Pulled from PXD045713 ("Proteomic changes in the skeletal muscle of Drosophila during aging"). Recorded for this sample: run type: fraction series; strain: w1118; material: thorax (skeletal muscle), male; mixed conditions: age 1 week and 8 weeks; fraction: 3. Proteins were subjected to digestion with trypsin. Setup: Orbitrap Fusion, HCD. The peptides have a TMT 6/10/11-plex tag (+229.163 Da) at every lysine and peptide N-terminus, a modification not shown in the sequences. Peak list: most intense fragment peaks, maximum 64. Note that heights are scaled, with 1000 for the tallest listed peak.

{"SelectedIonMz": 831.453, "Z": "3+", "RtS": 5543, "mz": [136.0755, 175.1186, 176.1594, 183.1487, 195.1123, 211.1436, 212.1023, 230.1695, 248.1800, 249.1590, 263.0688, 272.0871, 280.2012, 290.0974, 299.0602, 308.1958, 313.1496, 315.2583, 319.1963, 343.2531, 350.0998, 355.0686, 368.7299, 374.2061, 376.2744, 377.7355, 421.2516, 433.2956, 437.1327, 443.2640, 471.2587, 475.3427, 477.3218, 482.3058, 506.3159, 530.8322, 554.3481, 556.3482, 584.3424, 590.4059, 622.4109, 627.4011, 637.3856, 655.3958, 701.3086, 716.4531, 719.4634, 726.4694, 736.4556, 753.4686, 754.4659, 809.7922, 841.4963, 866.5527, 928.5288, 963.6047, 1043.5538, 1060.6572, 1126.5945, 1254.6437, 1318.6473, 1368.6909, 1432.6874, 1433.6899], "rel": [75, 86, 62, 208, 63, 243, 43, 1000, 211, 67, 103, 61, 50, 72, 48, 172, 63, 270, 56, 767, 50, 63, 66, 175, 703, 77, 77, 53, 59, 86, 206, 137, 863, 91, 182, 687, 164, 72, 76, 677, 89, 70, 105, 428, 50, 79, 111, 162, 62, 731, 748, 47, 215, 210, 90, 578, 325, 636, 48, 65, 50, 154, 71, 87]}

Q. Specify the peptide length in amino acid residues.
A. Its length is 19 residues.

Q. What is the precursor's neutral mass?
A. Take the m/z, subtract 1.00728, multiply what remains by 3, and you get 2491.337 Da.

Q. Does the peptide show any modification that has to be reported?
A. Yes, modified as follows: oxidation on M9.

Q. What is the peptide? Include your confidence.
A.
#1 LPNTVSSDM[Oxidation]AGNPPLYITK - 99%

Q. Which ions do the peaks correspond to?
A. [(136.0755, "immonium Y"), (183.1487, "internal-PL-CO"), (195.1123, "internal-PP"), (211.1436, "internal-PL"), (212.1023, "internal-PN"), (230.1695, "whole tag"), (263.0688, "internal-DM[Oxidation]"), (272.0871, "internal-SSD-H2O"), (290.0974, "internal-SSD"), (308.1958, "internal-PPL"), (313.1496, "internal-PNT"), (315.2583, "a1"), (343.2531, "b1"), (350.0998, "internal-SDM[Oxidation]"), (374.2061, "internal-PLY"), (376.2744, "y1"), (437.1327, "internal-SSDM[Oxidation]"), (471.2587, "internal-PPLY"), (477.3218, "y2"), (482.3058, "y6++"), (530.8322, "y7++"), (554.3481, "b3"), (584.3424, "internal-PPLYI"), (590.4059, "y3"), (627.4011, "a4"), (637.3856, "b4-H2O"), (655.3958, "b4"), (726.4694, "a5"), (736.4556, "b5-H2O"), (753.4686, "y4"), (754.4659, "b5"), (841.4963, "b6"), (866.5527, "y5"), (928.5288, "b7"), (963.6047, "y6"), (1043.5538, "b8"), (1060.6572, "y7"), (1126.5945, "b9-CH4SO"), (1254.6437, "b11-CH4SO"), (1318.6473, "b11"), (1368.6909, "b12-CH4SO"), (1432.6874, "b12"), (1433.6899, "b12 iso1")]

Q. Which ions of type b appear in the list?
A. b1, b3, b4, b5, b6, b7, b8, b11 and b12.